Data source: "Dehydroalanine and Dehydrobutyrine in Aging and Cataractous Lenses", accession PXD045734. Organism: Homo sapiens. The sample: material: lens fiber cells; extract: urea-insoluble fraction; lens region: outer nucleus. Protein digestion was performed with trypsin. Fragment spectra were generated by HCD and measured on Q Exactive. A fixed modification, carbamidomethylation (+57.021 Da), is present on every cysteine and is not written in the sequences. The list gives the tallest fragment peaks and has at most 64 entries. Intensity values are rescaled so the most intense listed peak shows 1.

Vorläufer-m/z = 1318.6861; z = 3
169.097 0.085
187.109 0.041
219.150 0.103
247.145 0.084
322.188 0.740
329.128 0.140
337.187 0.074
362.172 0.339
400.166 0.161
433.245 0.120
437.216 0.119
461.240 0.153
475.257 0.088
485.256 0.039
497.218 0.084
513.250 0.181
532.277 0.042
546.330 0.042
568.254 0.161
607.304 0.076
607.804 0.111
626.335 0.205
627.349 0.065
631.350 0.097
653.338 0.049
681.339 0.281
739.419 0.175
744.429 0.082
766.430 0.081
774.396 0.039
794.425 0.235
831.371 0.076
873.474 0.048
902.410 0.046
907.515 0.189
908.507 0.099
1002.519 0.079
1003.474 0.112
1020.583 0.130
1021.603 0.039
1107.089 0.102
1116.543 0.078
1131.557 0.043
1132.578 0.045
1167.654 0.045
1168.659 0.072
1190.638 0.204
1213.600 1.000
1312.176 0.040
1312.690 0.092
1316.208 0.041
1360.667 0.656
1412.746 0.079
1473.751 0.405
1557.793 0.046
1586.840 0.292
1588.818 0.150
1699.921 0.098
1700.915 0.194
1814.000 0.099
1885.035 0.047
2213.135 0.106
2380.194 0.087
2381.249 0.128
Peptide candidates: {"FVDVLGLEEESLGSVPAPACALLLLFPLTAQHEN[+0.9840]FR": "firm, 98%"}
Elemental formula: C181H281N43O54S
Theoretical neutral mass: 3953.0285 Da
Precursor error: +2.0 ppm
Intensity explained: 71%
Cleavages seen: 21 of 35
From protein: Ubiquitin carboxyl-terminal hydrolase isozyme L1 (UCHL1, P09936)
Species: Homo sapiens
Residues the ladder does not order: F1-V2, L5-G6, S11-L12, G13-V15, P16-L22, Q31-E33, F35-R36
Labelled peaks:
ion	m/z
y2 +FR	322.188
y3 +N[+0.9840]	437.216
y6 +QHE	831.371
y7 +A	902.410
y8 +T	1003.474
y9 +L	1116.543
y10 +P	1213.600
y10^2	607.304
y11 +F	1360.667
y12 +L	1473.751
y13 +L	1586.840
y14 +L	1699.921
y21^2	1190.638
y24^2 +GSV	1312.176
b2 +FV	247.145
b3 +D	362.172
b4 +V	461.240
b6 +LG	631.350
b7 +L	744.429
b8 +E	873.474
b9 +E	1002.519
b10 +E	1131.557
a2	219.150
a4	433.245
precursor-18^3	1312.690
internal-PA	169.097
internal-SV	187.109
internal-PAC	329.128
internal-PAPA	337.187
internal-APAC	400.166
internal-PAPAC	497.218
internal-PACAL	513.250
internal-PAPACA	568.254
internal-PACALL	626.335
y10^2 iso1	607.804
y14 iso1	1700.915